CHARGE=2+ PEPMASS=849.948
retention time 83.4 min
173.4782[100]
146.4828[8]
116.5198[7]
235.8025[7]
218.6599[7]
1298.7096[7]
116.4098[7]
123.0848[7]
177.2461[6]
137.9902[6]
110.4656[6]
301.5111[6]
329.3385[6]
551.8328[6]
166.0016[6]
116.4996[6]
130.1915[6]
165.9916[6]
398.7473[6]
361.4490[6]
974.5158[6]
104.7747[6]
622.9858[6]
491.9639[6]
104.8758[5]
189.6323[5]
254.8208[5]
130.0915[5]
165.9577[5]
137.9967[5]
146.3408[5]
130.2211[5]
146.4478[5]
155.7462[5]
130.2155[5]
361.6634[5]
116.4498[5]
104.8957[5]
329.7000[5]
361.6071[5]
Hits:
* AIDTPNLEVSLEELR (60%)
Observed mass: 1697.881 Da
Peaks accounted for: y8 = 974.5158, y11 +PNL = 1298.7096

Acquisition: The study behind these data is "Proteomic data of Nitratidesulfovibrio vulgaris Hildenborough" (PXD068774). This one is from Nitratidesulfovibrio vulgaris str. Hildenborough. Conditions of this sample: strain: Hildenborough DSM 644; material: whole cell pellet; treatment: no sulfamethoxazole; dose: 0 µM; medium: hydrogen, acetate, sulfate; time: day 31, late stationary phase; extract: tryptic digest of crude extract. Enzyme: trypsin. The peptide ions were fragmented by HCD; the mass spectrometer was Orbitrap Fusion.